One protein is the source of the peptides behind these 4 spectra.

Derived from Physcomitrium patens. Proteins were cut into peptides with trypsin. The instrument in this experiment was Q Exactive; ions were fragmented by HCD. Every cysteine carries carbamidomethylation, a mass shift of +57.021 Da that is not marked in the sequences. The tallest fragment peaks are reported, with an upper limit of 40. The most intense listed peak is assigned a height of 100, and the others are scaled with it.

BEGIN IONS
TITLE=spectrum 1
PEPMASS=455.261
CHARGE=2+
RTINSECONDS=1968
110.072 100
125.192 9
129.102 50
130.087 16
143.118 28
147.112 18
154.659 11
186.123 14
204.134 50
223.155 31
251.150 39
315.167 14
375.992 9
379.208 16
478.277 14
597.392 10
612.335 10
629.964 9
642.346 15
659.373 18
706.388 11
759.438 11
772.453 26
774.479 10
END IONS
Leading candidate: HLQVVEGK (0.98)
Explained peaks: y1 at 147.112, y2 at 204.134, y6 at 659.373, y7 at 772.453, b2 at 251.150, b3 at 379.208, b4 at 478.277, b6 at 706.388, y1-18 at 129.102, y1-17 at 130.087, y2-18 at 186.123, y3-18 at 315.167, y6-17 at 642.346, a2 at 223.155, imm. H at 110.072

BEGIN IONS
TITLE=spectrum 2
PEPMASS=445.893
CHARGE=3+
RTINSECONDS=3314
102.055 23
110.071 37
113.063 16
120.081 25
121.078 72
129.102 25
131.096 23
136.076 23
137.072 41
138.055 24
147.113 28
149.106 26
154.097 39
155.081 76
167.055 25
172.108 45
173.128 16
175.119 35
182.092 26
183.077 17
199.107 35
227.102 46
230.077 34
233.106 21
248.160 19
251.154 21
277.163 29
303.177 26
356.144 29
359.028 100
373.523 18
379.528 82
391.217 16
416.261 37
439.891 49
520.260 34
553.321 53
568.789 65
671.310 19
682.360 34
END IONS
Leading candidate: QAPEEVEHLQR (0.99)
Explained peaks: y1 at 175.119, y2 at 303.177, y3 at 416.261, y4 at 553.321, y4(2+) at 277.163, y5 at 682.360, y6(2+) at 391.217, y8(2+) at 520.260, y9(2+) at 568.789, y9(3+) at 379.528, b2-18 at 182.092, b2-17 at 183.077, a2 at 172.108, prec-18(3+) at 439.891, internal PEE at 356.144, imm. E at 102.055, imm. H at 110.071

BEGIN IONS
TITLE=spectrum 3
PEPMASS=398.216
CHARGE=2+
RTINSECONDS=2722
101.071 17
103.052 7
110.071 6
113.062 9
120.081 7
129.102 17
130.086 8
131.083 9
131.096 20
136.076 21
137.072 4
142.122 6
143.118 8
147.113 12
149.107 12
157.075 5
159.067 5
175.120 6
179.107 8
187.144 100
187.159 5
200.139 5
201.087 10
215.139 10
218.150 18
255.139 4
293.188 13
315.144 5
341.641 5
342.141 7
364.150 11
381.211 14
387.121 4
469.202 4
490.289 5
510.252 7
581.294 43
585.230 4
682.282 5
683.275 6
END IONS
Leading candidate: TIAEYAK (0.98)
Explained peaks: y1 at 147.113, y2 at 218.150, y3 at 381.211, y4 at 510.252, y5 at 581.294, b2 at 215.139, y1-18 at 129.102, y1-17 at 130.086, y2-18 at 200.139, a2 at 187.144, internal AE at 201.087, internal AEY at 364.150, imm. Y at 136.076

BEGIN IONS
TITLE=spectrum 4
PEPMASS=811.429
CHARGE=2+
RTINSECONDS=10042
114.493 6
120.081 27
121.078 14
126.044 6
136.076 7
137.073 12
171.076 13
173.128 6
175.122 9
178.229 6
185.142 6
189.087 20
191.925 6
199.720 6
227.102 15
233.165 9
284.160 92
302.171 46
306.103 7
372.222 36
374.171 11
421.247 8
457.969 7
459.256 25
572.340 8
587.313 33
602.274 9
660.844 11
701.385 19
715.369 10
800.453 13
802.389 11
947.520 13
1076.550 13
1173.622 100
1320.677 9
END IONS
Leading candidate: TSLFPEFVELSPQK (0.99)
Explained peaks: y3 at 372.222, y4 at 459.256, y5 at 572.340, y6 at 701.385, y7 at 800.453, y8 at 947.520, y9 at 1076.550, y10 at 1173.622, y10(2+) at 587.313, y11 at 1320.677, y11(2+) at 660.844, b2 at 189.087, b3 at 302.171, b2-18 at 171.076, b3-18 at 284.160, internal PE at 227.102, internal FPE at 374.171, internal PEFVEL at 715.369, imm. F at 120.081

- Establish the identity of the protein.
  Alpha-1,4 glucan phosphorylase (LOC112283731, A0A2K1KEE7).

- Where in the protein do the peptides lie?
  QAPEEVEHLQR (11-21), HLQVVEGK (398-405), TSLFPEFVELSPQK (453-466), TIAEYAK (806-812).

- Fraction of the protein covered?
  In residues: 40 of 829, or 5%.